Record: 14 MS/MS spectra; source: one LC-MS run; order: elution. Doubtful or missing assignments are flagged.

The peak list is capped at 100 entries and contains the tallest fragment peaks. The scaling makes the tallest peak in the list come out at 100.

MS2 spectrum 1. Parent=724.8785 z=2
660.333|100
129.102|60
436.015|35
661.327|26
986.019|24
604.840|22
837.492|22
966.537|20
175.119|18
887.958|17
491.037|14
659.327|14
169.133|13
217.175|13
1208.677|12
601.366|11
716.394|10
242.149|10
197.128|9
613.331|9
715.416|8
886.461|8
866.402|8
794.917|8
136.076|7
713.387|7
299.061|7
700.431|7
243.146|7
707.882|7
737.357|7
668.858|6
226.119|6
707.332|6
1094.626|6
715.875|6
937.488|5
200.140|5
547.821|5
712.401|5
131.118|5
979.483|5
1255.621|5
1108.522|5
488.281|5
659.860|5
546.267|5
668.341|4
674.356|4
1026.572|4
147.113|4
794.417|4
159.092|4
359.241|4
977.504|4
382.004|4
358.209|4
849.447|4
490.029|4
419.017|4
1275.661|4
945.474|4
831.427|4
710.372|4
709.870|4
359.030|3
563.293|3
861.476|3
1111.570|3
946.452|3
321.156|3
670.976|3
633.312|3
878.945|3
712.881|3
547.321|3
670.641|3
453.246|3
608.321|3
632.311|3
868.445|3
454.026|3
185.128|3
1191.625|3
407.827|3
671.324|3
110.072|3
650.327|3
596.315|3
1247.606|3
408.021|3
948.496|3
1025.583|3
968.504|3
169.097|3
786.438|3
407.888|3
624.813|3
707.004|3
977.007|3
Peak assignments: 175.119 y1, 563.293 y4, 650.327 y5, 737.357 y6, 866.402 y7, 979.483 y8, 1108.522 y9, 668.341 y11++, 185.128 b2, 712.401 b6, 886.461 b8, 1111.570 b10, 321.156 y2-NH3, 546.267 y4-NH3, 632.311 y5-H2O, 1247.606 y10-NH3, 659.327 y11-H2O++, 453.246 b4-NH3, 868.445 b8-H2O, 715.875 parent-H2O++, 136.076 imm(Y)
Putative peptide: LAREIESSPQYR - 99%
Bonds covered: 10 of 11

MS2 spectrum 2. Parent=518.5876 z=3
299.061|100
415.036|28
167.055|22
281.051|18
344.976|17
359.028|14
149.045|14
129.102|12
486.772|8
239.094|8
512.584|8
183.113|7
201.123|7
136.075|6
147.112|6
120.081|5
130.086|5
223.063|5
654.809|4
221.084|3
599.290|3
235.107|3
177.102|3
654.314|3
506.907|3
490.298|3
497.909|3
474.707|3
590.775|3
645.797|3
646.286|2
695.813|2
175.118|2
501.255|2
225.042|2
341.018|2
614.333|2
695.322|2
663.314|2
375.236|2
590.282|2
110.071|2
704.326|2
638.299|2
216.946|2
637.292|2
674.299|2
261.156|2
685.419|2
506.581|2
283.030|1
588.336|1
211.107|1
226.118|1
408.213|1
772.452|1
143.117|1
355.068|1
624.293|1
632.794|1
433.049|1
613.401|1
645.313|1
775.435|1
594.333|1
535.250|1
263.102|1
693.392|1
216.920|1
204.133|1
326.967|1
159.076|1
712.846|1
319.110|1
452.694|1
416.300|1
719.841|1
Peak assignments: 147.112 y1, 261.156 y2, 588.336 y5, 599.290 y10++, 663.314 y11++, 712.846 y12++, 704.326 b12++, 129.102 y1-H2O, 130.086 y1-NH3, 590.282 y10-H2O++, 590.775 y10-NH3++, 654.314 y11-H2O++, 654.809 y11-NH3++, 211.107 b2-H2O, 474.707 b8-H2O++, 638.299 b11-H2O++, 695.322 b12-H2O++, 695.813 b12-NH3++, 201.123 a2, 512.584 parent-H2O+++
Putative peptide: EVQTNDLKEVVNK with a calcium ion in place of two protons (+37.947 Da); the site is not settled - 40%; alternatively another sequence or form - 60%

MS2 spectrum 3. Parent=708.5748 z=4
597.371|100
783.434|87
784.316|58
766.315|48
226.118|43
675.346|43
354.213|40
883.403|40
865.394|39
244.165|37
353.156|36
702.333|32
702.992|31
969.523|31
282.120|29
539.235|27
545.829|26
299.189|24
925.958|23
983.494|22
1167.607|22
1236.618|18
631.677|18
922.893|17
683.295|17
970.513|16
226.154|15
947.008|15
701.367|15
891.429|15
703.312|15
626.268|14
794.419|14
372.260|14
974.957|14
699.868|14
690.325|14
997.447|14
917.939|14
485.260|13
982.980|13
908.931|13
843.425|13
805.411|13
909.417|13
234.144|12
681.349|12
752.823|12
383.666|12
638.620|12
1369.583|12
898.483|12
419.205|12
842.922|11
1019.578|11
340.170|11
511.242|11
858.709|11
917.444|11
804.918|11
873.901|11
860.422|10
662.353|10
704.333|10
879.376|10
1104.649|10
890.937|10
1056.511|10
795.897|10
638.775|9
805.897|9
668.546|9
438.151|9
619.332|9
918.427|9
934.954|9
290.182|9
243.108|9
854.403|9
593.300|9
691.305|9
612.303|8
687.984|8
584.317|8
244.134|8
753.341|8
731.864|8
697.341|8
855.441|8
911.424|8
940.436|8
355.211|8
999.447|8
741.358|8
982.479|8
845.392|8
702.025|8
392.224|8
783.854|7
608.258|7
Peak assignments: 244.165 y2, 372.260 y3, 597.371 y5, 299.189 y5++, 783.434 y7, 392.224 y7++, 969.523 y8, 485.260 y8++, 1167.607 y10, 584.317 y10++, 731.864 y12++, 282.120 b3, 353.156 b4, 539.235 b5, 626.268 b6, 683.295 b7, 883.403 b9, 997.447 b10, 1369.583 b13, 226.154 y2-H2O, 909.417 y15-NH3++, 925.958 y16-H3PO4++, 608.258 b6-H2O, 383.666 b8-H2O++, 865.394 b9-H2O, 783.854 b15-H3PO4++, 922.893 b17-H2O++, 511.242 a5, 226.118 int. PQ, 243.108 int. NQ, 354.213 int. PQK
Putative peptide: SGHAWSGTVNQEDKS(ph)PTWGEPQKPK - 95%
Bonds covered: 14 of 24

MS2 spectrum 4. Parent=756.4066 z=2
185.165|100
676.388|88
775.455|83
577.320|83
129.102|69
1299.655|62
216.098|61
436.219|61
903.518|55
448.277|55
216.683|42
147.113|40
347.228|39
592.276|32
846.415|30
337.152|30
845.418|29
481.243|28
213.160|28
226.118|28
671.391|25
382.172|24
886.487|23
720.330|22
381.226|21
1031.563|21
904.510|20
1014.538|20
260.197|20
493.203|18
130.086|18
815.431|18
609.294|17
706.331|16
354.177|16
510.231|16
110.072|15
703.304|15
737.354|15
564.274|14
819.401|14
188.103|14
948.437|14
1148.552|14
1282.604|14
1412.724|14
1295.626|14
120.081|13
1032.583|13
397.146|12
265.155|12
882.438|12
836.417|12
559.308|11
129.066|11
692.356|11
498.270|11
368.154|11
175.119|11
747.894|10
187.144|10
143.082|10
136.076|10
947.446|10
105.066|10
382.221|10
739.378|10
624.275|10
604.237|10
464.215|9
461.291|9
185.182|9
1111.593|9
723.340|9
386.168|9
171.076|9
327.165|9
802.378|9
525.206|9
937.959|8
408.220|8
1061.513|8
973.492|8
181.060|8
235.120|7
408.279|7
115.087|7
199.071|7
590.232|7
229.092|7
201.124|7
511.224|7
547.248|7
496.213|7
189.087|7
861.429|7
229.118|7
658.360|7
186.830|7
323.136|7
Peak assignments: 147.113 y1, 260.197 y2, 347.228 y3, 448.277 y4, 577.320 y5, 676.388 y6, 775.455 y7, 903.518 y8, 1031.563 y9, 1299.655 y12, 1412.724 y13, 213.160 b2, 481.243 b5, 609.294 b6, 737.354 b7, 836.417 b8, 129.102 y1-H2O, 130.086 y1-NH3, 559.308 y5-H2O, 886.487 y8-NH3, 1014.538 y9-NH3, 464.215 b5-NH3, 592.276 b6-NH3, 720.330 b7-NH3, 819.401 b8-NH3, 1148.552 b11-NH3, 185.165 a2, 747.894 parent-NH3++, 171.076 int. TS-H2O, 189.087 int. TS, 201.124 int. SL, 229.118 int. VE, 382.172 int. LN(-nh3)GN, 397.146 int. N(-nh3)GNQ
Putative peptide: VLN(-nh3)GNQQVVETSLK - 35%; alternatively VLNGN(-nh3)QQVVETSLK - 35%; alternatively another sequence or form - 30%
Positional isomers that this scan does not fully resolve.

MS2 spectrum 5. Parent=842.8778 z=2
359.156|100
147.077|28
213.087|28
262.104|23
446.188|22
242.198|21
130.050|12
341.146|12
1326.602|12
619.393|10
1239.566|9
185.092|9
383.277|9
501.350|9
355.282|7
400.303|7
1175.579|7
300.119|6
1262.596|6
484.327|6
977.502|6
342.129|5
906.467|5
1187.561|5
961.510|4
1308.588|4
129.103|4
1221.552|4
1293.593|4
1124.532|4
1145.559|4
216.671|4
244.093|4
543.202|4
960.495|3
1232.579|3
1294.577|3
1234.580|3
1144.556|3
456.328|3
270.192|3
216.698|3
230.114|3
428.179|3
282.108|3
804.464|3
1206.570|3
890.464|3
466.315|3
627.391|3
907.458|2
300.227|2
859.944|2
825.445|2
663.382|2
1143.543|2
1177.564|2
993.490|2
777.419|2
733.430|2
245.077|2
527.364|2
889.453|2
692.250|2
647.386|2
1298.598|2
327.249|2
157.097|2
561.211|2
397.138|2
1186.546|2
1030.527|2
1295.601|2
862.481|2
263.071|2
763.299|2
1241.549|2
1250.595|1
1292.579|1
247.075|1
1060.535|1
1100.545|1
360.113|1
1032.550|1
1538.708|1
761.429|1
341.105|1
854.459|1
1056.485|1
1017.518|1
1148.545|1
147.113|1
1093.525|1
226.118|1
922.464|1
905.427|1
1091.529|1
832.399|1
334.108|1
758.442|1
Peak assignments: nothing assigned
Putative peptide: no confident match

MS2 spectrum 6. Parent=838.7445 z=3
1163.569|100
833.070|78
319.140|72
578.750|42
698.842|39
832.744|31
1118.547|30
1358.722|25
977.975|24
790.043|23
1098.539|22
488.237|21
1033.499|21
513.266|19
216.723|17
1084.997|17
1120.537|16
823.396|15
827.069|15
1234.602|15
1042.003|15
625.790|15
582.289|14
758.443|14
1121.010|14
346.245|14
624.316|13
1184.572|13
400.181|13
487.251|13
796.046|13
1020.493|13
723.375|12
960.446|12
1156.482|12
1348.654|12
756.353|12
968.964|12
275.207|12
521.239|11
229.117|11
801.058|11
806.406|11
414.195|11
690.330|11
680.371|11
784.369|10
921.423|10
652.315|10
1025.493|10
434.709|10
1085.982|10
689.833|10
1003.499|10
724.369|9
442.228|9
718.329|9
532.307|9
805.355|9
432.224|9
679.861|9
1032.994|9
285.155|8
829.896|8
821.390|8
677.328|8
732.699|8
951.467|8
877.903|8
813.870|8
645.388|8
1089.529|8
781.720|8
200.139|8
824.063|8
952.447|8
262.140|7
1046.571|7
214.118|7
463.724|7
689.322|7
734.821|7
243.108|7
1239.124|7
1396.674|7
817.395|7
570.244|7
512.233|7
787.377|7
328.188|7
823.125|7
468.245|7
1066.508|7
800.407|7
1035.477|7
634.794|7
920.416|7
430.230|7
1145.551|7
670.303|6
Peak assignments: 275.207 y2, 346.245 y3, 532.307 y5, 645.388 y6, 1046.571 y10, 1358.722 y13, 679.861 y13++, 813.870 y15++, 877.903 y16++, 977.975 y18++, 1042.003 y19++, 1098.539 y20++, 732.699 y20+++, 781.720 y21+++, 319.140 b3, 432.224 b4, 521.239 b9++, 1156.482 b10, 578.750 b10++, 734.821 b13++, 1020.493 b19++, 1084.997 b20++, 1120.537 b21++, 1184.572 b22++, 805.355 y15-NH3++, 968.964 y18-H2O++, 1032.994 y19-H2O++, 1033.499 y19-NH3++, 1089.529 y20-H2O++, 1163.569 y21-NH3++, 512.233 b9-H2O++, 570.244 b10-NH3++, 832.744 parent-H2O+++, 833.070 parent-NH3+++, 200.139 int. AK, 214.118 int. NV, 400.181 int. PSQS
Putative peptide: NGFIQSLKDDPSQSTNVLGEAKK with a potassium ion in place of a proton (+37.956 Da); the site is not settled - 90%

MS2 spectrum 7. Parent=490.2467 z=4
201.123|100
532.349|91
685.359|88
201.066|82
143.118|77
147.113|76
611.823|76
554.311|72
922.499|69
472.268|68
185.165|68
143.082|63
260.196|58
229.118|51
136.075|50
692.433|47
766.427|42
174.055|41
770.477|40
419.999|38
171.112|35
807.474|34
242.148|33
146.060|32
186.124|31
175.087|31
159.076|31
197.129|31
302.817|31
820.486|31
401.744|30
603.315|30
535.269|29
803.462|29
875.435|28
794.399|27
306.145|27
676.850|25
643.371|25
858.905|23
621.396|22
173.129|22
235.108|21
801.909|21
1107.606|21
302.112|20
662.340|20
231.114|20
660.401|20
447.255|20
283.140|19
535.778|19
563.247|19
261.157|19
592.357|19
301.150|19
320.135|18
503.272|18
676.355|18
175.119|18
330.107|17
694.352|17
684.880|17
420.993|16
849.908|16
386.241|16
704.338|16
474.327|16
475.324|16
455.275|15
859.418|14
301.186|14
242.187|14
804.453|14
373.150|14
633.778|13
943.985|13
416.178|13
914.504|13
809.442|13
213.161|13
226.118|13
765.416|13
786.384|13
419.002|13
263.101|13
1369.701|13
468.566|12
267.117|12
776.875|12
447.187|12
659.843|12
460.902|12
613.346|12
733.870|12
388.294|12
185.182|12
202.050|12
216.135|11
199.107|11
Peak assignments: 147.113 y1, 260.196 y2, 388.294 y3, 475.324 y4, 532.349 y5, 660.401 y6, 807.474 y7, 922.499 y8, 1107.606 y10, 554.311 y10++, 611.823 y11++, 1369.701 y12, 685.359 y12++, 794.399 y13++, 858.905 y14++, 943.985 y16++, 143.082 b2, 242.148 b3, 242.187 y2-H2O, 643.371 y6-NH3, 603.315 y11-NH3++, 676.355 y12-H2O++, 676.850 y12-NH3++, 301.150 int. DGK, 386.241 int. GSKL, 416.178 int. DGKD, 447.187 int. VEW(diox)
Putative peptide: AAVEW(diox)FDGKDFQGSKLK - 90%
Bonds covered: 15 of 16

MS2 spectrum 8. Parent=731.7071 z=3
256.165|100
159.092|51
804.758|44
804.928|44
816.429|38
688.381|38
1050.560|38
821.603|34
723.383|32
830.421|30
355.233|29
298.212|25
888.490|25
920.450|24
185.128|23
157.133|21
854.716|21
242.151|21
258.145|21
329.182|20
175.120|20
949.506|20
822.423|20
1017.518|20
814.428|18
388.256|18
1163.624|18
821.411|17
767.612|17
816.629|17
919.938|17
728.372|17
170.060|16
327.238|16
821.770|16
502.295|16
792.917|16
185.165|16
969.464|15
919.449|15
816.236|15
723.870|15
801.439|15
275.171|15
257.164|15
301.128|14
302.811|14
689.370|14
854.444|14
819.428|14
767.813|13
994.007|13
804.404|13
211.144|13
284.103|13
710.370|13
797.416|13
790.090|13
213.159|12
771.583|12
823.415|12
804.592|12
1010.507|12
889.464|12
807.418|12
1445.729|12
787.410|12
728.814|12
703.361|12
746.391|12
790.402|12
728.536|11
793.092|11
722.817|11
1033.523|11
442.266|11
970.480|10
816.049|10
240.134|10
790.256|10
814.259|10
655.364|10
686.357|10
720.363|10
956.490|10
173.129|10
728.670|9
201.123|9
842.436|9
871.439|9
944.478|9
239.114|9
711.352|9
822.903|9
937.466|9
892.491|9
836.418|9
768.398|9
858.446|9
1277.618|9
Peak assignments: 275.171 y2, 388.256 y3, 502.295 y4, 688.381 y5, 888.490 y7, 1017.518 y8, 711.352 y11++, 919.938 y14++, 969.464 y15++, 256.165 b3, 355.233 b4, 258.145 y2-NH3, 937.466 y15-CH4SO++, 327.238 a4, 710.370 parent-CH4SO+++, 159.092 imm(W)
Putative peptide: AAIVYH(ox)TKEM(ox)ESIWNLQK - 65%; alternatively another sequence or form - 35%

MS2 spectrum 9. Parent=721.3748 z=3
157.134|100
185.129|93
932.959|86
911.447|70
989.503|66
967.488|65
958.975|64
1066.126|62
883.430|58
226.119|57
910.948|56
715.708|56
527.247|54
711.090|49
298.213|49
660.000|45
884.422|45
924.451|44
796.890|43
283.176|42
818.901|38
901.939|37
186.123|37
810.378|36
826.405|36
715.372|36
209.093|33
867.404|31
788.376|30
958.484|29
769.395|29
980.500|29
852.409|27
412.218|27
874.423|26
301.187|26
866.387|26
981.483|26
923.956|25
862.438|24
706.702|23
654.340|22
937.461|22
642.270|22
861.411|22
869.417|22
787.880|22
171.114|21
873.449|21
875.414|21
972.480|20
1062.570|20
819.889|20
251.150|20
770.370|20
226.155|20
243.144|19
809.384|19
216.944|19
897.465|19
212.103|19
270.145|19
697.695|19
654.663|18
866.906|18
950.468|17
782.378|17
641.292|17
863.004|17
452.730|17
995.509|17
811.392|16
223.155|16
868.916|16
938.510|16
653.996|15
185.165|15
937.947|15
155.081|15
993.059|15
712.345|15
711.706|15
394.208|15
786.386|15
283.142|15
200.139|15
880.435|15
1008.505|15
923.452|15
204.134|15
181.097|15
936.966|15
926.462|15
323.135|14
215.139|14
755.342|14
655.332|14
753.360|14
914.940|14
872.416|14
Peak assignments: 770.370 y13++, 818.901 y14++, 883.430 y15++, 932.959 y16++, 989.503 y17++, 660.000 y17+++, 697.695 y18+++, 185.129 b2, 298.213 b3, 788.376 b14++, 901.939 b16++, 958.975 b17++, 1008.505 b18++, 810.378 y14-NH3++, 874.423 y15-H2O++, 923.956 y16-H2O++, 924.451 y16-NH3++, 980.500 y17-H2O++, 950.468 b17-NH3++, 157.134 a2, 715.372 parent-H2O+++, 715.708 parent-NH3+++
Putative peptide: ALIVEPSRELAEQTLNNVK with a calcium ion in place of two protons (+37.947 Da); the site is not settled - 90%

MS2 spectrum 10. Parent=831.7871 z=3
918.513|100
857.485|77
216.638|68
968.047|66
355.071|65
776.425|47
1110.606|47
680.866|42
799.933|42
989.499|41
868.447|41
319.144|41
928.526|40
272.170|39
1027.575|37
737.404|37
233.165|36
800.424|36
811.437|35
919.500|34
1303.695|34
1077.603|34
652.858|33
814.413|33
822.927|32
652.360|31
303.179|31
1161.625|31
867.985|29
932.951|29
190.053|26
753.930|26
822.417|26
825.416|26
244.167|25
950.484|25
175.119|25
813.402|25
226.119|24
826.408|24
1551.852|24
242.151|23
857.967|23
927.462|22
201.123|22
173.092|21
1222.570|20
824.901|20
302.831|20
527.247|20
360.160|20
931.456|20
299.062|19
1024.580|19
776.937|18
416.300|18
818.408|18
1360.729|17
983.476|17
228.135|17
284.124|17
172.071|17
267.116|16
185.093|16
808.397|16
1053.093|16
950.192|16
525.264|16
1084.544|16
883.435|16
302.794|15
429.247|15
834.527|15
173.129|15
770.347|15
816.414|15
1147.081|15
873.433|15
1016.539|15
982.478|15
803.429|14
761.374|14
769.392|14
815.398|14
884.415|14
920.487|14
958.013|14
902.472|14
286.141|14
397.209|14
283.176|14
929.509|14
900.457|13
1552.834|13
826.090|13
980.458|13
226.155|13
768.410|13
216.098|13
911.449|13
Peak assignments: 175.119 y1, 753.930 y12++, 811.437 y13++, 867.985 y14++, 918.513 y15++, 968.047 y16++, 1024.580 y17++, 1053.093 y18++, 1110.606 y19++, 173.092 b2
Putative peptide: TATN(deam)GLVTLDNTNLQIHRELLR - 90%
Bonds covered: 10 of 21

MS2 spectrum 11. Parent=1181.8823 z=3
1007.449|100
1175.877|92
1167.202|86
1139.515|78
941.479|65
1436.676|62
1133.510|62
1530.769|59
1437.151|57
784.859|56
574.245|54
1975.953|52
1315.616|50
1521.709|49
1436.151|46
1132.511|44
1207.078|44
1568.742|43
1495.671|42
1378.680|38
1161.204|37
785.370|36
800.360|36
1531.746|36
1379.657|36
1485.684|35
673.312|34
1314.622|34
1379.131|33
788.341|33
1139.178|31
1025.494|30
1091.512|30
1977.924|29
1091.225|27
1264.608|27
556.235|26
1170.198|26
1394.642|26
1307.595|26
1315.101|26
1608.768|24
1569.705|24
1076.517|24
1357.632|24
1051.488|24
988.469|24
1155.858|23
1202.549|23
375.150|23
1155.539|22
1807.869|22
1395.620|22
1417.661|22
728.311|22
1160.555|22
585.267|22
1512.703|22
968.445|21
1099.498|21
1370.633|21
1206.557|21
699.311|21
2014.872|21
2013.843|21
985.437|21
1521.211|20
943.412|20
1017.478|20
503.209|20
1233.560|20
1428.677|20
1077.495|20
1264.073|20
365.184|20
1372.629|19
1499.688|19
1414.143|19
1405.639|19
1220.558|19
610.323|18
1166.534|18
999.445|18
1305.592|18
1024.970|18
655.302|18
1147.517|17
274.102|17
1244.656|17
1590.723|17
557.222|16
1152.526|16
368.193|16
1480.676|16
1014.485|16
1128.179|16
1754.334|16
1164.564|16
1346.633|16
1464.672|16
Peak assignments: nothing assigned
Putative peptide: unknown

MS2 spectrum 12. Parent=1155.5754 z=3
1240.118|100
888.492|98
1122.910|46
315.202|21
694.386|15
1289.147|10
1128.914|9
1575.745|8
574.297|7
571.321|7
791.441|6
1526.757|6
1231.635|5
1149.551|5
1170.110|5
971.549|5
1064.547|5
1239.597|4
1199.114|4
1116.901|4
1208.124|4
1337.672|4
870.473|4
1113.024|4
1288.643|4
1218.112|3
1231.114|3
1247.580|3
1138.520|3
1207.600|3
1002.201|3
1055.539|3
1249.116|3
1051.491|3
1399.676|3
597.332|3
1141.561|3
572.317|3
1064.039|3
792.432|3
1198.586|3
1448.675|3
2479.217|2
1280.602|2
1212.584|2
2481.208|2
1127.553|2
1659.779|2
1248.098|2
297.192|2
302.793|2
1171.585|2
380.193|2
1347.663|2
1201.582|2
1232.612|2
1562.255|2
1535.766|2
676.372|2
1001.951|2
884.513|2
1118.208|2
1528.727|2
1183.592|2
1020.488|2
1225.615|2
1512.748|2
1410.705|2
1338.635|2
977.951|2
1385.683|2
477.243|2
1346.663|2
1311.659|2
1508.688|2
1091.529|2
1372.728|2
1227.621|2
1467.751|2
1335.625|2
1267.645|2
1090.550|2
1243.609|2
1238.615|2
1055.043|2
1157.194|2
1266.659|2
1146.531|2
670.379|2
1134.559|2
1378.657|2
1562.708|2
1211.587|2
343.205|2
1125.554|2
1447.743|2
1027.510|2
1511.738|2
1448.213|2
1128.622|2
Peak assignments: 315.202 y3, 597.332 y6, 694.386 y7, 791.441 y8, 888.492 y9, 1512.748 y14, 1113.024 y21++, 1247.580 y24++, 1347.663 y26++, 343.205 b3, 571.321 b5, 670.379 b6, 884.513 b8, 971.549 b9, 1055.043 b20++, 1170.110 b22++, 1337.672 b25++, 1511.738 b29++, 1575.745 b30++, 1659.779 b32++, 297.192 y3-H2O, 1051.491 y10-H2O, 1338.635 y13-H2O, 1064.039 y21-H3PO4++, 1198.586 y24-H3PO4++, 2479.217 b24-H3PO4, 1240.118 b24-H3PO4++, 1280.602 b24-NH3++, 1288.643 b25-H3PO4++, 1526.757 b30-H3PO4++, 1122.910 parent-H3PO4+++, 380.193 int. PPGQ, 477.243 int. PPPGQ, 574.297 int. PPPPGQ, 1055.539 b20++ isotope, 1064.547 y21-H3PO4++ isotope, 1289.147 b25-H3PO4++ isotope
Putative peptide: SVRLDVTLSPGDVAGIGWERTEGT(ph)PPPPGQPAK - 95%
Bonds covered: 17 of 32

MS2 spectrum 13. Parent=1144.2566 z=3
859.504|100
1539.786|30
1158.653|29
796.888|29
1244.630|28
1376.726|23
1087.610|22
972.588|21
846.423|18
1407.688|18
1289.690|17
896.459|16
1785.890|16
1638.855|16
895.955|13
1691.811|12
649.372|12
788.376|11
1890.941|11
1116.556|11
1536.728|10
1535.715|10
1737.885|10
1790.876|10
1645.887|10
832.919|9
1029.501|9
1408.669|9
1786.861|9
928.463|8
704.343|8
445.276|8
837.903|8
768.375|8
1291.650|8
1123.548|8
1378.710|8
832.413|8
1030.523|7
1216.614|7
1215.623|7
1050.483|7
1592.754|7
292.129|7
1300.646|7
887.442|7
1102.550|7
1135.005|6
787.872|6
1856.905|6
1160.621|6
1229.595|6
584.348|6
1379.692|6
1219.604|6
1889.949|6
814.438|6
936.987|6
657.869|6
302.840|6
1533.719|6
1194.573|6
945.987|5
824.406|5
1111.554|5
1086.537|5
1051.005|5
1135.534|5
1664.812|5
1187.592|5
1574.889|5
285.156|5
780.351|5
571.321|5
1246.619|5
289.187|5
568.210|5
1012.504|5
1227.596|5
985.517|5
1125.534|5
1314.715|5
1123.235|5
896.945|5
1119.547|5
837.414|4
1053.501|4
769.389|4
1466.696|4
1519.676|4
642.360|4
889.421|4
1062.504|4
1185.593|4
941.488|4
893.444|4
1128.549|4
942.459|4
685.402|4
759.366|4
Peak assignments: 289.187 y3, 445.276 y5, 649.372 y7, 859.504 y9, 972.588 y10, 1087.610 y11, 1158.653 y12, 1289.690 y13, 1376.726 y14, 1539.786 y15, 1638.855 y16, 584.348 b6, 685.402 b7, 814.438 b8, 1116.556 b11, 1244.630 b12, 1407.688 b13, 704.343 b13++, 768.375 b14++, 1592.754 b15, 796.888 b15++, 1691.811 b16, 846.423 b16++, 1790.876 b17, 895.955 b17++, 1889.949 b18, 571.321 y12-NH3++, 1012.504 b10-NH3, 1227.596 b12-NH3, 759.366 b14-H2O++, 787.872 b15-H2O++, 788.376 b15-NH3++, 837.414 b16-H2O++, 837.903 b16-NH3++, 887.442 b17-NH3++, 936.987 b18-NH3++, 1379.692 a13, 285.156 int. QGV, 292.129 int. QY, 896.459 b17++ isotope, 1890.941 b18 isotope
Putative peptide: SGLGRITENTSQYQGVVVYSMADIPLGFGVAAK at M+2 - 99%
Bonds covered: 20 of 32

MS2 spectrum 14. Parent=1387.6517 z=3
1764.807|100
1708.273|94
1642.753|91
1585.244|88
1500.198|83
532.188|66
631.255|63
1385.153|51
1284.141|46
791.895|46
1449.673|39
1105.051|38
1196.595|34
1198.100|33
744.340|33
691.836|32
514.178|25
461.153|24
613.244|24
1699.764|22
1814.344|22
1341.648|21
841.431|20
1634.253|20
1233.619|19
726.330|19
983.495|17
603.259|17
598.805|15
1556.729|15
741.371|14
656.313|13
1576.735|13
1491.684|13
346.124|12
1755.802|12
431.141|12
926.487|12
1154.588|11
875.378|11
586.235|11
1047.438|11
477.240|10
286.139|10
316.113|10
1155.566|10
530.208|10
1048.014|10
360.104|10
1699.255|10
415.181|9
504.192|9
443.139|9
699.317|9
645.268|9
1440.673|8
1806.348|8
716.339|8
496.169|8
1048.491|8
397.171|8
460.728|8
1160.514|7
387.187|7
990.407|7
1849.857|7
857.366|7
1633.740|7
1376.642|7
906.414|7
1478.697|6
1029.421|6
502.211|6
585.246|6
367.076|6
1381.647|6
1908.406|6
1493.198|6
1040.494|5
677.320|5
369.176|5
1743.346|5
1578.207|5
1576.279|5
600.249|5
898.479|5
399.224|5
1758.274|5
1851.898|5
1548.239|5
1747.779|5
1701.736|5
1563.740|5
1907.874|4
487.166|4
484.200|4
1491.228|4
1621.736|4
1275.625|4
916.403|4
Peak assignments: 477.240 y4, 677.320 y6, 460.728 y8++, 1196.595 y10, 598.805 y10++, 656.313 y11++, 691.836 y12++, 741.371 y13++, 791.895 y14++, 841.431 y15++, 926.487 y17++, 983.495 y18++, 1048.014 y19++, 1105.051 y20++, 1154.588 y21++, 1198.100 y22++, 1233.619 y23++, 1284.141 y24++, 1341.648 y25++, 1385.153 y26++, 1449.673 y27++, 1500.198 y28++, 1556.729 y29++, 1585.244 y30++, 1642.753 y31++, 1708.273 y32++, 1764.807 y33++, 1814.344 y34++, 346.124 b3, 461.153 b4, 532.188 b5, 631.255 b6, 744.340 b7, 875.378 b8, 990.407 b9, 1047.438 b10, 1160.514 b11, 1275.625 y24-NH3++, 1376.642 y26-NH3++, 1440.673 y27-H2O++, 1491.228 y28-H2O++, 1491.684 y28-NH3++, 1548.239 y29-NH3++, 1576.279 y30-H2O++, 1576.735 y30-NH3++, 1634.253 y31-NH3++, 1699.764 y32-NH3++, 1755.802 y33-H2O++, 443.139 b4-H2O, 514.178 b5-H2O, 613.244 b6-H2O, 726.330 b7-H2O, 857.366 b8-H2O, 1029.421 b10-H2O, 504.192 a5, 603.259 a6, 716.339 a7, 286.139 int. DAV, 316.113 int. EDA, 360.104 int. DED, 387.187 int. DGLT, 399.224 int. DAVL, 415.181 int. EDAV, 431.141 int. DEDA
Putative peptide: TDEDAVLMDGLTESDTASVNENGLVTVADYISRAESQSR at M+2 - 99%
Bonds covered: 29 of 38

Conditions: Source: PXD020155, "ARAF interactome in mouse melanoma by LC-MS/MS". Sample from Mus musculus. NP40 lysis; anti-ARAF immunoprecipitation with protein-A magnetic beads; on-bead trypsin/LysC digestion; C18 StageTip desalting; nanoLC on a 50 cm C18 column; Q Exactive HF-X, data-dependent top-20 HCD, label-free. Conditions of this sample: strain: NRAS-mutated mouse melanoma cells; material: cultured melanoma cells; medium: HAM F-12 with 10% fetal bovine serum; extract: anti-ARAF immunoprecipitation, on-bead tryptic digest. Enzymatic digestion was performed using trypsin. Spectra were recorded on Q Exactive HF-X using HCD fragmentation.